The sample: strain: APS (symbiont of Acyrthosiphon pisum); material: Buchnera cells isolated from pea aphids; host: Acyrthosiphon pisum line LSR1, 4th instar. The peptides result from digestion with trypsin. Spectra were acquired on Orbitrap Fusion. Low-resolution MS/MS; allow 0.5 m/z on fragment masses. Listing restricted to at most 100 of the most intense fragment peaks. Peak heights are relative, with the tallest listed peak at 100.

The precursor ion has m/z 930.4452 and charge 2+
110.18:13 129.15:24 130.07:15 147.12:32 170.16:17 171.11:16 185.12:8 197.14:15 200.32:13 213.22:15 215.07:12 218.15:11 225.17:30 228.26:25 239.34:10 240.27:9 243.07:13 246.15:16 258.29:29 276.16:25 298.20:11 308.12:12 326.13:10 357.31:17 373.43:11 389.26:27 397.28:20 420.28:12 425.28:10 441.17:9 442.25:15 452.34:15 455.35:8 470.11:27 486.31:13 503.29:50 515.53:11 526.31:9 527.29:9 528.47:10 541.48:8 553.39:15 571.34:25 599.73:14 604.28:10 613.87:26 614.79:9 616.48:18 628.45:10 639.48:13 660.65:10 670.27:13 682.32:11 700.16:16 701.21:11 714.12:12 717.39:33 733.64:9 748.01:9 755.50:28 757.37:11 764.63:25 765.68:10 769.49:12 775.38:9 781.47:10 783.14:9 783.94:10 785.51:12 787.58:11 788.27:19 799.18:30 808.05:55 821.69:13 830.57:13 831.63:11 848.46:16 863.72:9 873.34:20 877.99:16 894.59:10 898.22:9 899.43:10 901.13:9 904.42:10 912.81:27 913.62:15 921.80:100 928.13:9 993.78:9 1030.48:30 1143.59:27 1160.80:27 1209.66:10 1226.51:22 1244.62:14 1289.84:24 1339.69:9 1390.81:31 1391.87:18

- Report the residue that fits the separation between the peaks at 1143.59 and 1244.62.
  Spacing 101.03 -> threonine (T), residue mass 101.05.

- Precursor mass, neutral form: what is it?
  Subtract 1.00728 from the m/z and multiply the result by 2: 1858.876 Da.

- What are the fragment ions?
  147.12 -> y1, 276.16 -> y2, 389.26 -> y3, 503.29 -> y4, 616.48 -> y5, 717.39 -> y6, 830.57 -> y7, 1160.80 -> y10, 1289.84 -> y11, 1390.81 -> y12, 764.63 -> y13(2+), 808.05 -> y14(2+), 246.15 -> b2, 470.11 -> b4, 571.34 -> b5, 700.16 -> b6, 1030.48 -> b9, 1143.59 -> b10, 1244.62 -> b11, 129.15 -> y1-18, 486.31 -> y4-17, 228.26 -> b2-18, 452.34 -> b4-18, 553.39 -> b5-18, 682.32 -> b6-18, 769.49 -> b7-18, 1226.51 -> b11-18, 1339.69 -> b12-18, 218.15 -> a2, 442.25 -> a4, 921.80 -> p-18(2+), 110.18 -> immonium H, 1391.87 -> y12 13C

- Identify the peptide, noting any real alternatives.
  NMSHTESNELTLNLEK
Reliability: very strong
Also possible: nothing close

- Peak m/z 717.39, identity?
  You are looking at y6 at m/z 717.39, which corresponds to the last 6 residues (TLNLEK), charge 1+.